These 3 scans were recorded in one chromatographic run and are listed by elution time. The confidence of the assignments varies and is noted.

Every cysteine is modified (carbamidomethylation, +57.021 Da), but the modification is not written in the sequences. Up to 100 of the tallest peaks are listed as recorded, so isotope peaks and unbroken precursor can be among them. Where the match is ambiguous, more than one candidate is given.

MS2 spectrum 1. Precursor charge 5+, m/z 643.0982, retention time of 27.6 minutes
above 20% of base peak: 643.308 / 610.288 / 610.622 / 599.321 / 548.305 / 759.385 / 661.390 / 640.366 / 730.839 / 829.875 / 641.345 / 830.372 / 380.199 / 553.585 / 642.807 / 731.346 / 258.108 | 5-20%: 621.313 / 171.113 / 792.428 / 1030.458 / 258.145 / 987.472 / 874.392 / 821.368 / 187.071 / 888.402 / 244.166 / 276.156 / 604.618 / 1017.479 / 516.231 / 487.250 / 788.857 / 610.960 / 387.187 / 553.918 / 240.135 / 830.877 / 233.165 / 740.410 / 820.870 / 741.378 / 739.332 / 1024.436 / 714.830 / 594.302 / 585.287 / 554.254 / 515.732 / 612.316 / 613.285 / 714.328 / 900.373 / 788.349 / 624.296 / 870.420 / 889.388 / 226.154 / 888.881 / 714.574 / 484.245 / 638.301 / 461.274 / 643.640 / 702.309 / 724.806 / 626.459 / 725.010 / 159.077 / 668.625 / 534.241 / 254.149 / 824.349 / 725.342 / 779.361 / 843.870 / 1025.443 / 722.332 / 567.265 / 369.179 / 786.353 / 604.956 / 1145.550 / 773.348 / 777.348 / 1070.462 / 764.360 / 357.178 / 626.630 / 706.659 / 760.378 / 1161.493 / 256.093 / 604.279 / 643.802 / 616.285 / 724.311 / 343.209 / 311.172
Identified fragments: y2 at 244.166, y6 at 640.366, y17³⁺ at 624.296, b2 at 187.071, b3 at 258.108, b4 at 357.178, b12²⁺ at 613.285, b14²⁺ at 739.332, y2-H2O at 226.154, b12-H2O²⁺ at 604.279, a2 at 159.077
Candidates, best first:
1. ADAVLGEAHHHSDHHTGQTHGPPT[Phospho]PPTTPK isolated at M+1 | possible
2. ADAVLGEAHHHSDHHTGQT[Phospho]HGPPTPPTTPK isolated at M+1 | unlikely
3. ADAVLGEAHHHSDHHT[Phospho]GQTHGPPTPPTTPK isolated at M+1 | unlikely

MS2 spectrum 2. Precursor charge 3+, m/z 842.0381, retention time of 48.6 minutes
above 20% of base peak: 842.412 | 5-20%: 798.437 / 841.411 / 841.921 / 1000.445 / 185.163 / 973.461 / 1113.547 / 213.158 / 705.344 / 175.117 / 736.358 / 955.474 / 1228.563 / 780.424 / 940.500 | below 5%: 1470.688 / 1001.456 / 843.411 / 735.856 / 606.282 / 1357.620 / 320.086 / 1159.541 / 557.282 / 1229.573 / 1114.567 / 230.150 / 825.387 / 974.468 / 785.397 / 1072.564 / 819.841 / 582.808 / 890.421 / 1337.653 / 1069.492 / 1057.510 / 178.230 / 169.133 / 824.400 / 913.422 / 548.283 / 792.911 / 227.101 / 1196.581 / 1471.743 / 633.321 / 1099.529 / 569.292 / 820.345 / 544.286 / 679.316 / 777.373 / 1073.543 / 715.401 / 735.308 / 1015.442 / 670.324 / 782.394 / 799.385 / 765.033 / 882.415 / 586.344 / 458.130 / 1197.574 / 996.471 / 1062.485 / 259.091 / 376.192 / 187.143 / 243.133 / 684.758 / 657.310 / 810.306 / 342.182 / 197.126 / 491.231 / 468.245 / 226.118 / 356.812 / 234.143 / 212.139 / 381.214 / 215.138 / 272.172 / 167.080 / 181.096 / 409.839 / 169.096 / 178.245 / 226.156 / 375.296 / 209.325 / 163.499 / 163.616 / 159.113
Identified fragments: y3 at 381.214, y4 at 468.245, y5 at 569.292, y7 at 799.385, y8 at 913.422, y9 at 1000.445, y10 at 1099.529, y11 at 1196.581, b2 at 227.101, y9 13C at 1001.456, y11 13C at 1197.574
Candidates, best first:
1. EPTKPLES[Phospho]PTS[Phospho]PVSNETTSSFK isolated at M+1 | possible
2. EPT[Phospho]KPLES[Phospho]PTSPVSNETTSSFK isolated at M+1 | unlikely
3. EPTKPLES[Phospho]PT[Phospho]SPVSNETTSSFK isolated at M+1 | unlikely
4. EPTKPLESPT[Phospho]S[Phospho]PVSNETTSSFK isolated at M+1 | unlikely
Species: Mus musculus

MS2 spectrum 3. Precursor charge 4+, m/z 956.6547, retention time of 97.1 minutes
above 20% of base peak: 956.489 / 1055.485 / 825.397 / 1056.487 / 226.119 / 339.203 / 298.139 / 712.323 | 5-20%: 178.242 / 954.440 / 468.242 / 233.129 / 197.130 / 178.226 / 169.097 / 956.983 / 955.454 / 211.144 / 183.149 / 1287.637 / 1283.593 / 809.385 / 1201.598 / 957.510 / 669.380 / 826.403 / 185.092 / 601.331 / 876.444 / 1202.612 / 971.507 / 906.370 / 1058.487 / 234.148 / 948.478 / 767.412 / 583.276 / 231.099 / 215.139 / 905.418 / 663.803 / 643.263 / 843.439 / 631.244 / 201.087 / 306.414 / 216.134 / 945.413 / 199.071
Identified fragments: y2 at 234.148, y4 at 468.242, y5 at 583.276, y6 at 712.323, y7 at 825.397, y8 at 954.440, y9 at 1055.485, y11 at 1283.593, b10 at 906.370, y2-H2O at 216.134, b12-H2O at 1058.487, y7 13C at 826.403, y9 13C at 1056.487
Candidates, best first:
1. GLPYGGSCGGGIDGGGS[Phospho]SVTTSGEFSN[Deamidated]DITELEDSFSK isolated at M+1 | unlikely
2. GLPYGGSCGGGIDGGGSS[Phospho]VTTSGEFSNDITELEDSFSK isolated at M+2 | unlikely
3. GLPYGGSCGGGIDGGGS[Phospho]SVTTSGEFSNDITELEDSFSK isolated at M+2 | unlikely
4. GLPYGGSCGGGIDGGGSSVTTS[Phospho]GEFSNDITELEDSFSK isolated at M+2 | unlikely

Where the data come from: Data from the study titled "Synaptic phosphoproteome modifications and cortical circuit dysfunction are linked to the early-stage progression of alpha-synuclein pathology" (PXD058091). The sample was obtained from Mus musculus. enzyme=trypsin. Setup: Orbitrap Fusion Lumos, HCD.